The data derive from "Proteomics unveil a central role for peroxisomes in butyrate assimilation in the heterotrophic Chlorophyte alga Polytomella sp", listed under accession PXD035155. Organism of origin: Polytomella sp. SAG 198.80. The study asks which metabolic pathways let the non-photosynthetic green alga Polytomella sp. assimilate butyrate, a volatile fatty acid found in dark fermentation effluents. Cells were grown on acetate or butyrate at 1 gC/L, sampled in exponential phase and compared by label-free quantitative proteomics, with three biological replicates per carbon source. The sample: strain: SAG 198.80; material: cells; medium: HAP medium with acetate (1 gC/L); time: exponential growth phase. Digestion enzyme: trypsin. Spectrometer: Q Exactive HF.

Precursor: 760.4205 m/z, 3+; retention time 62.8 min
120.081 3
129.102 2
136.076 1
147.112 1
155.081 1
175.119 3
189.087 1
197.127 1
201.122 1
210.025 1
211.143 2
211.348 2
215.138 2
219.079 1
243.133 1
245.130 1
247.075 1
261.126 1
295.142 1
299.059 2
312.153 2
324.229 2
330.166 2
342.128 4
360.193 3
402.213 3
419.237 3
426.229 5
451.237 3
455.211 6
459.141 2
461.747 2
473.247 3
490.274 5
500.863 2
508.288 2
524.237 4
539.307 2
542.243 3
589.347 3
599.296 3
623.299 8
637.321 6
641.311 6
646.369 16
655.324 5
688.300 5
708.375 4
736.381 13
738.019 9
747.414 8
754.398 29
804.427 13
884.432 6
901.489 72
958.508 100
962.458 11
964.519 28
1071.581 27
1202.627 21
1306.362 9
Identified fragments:
175.119 → y1
419.237 → y3
490.274 → y4
589.347 → y5
646.369 → y6
747.414 → y7
804.427 → y8
901.489 → y9
451.237 → y9^2
958.508 → y10
1071.581 → y11
1202.627 → y12
197.127 → b2
641.311 → b6
754.398 → b7
964.519 → b9
402.213 → y3-17
473.247 → y4-17
623.299 → b6-18
736.381 → b7-18
155.081 → int GP
201.122 → int LS
211.143 → int IP
245.130 → int IM
324.229 → int IPI
342.128 → int PED
455.211 → int PEDL
542.243 → int PEDLS
655.324 → int PEDLSI
120.081 → imm. F
What it could be:
- VPEDLSIPIIMIGPGTGVAPFR	0.99
Formula: C105H171N25O29S | Monoisotopic mass: 2278.2395 Da | Precursor error: +0.1 ppm | Explained intensity: 80% | Bonds covered: 15 of 21 | Measured neutral mass: 2278.240 Da | Residues whose order the peaks leave open: V1-P2, E3-S6, P8-I9, P20-F21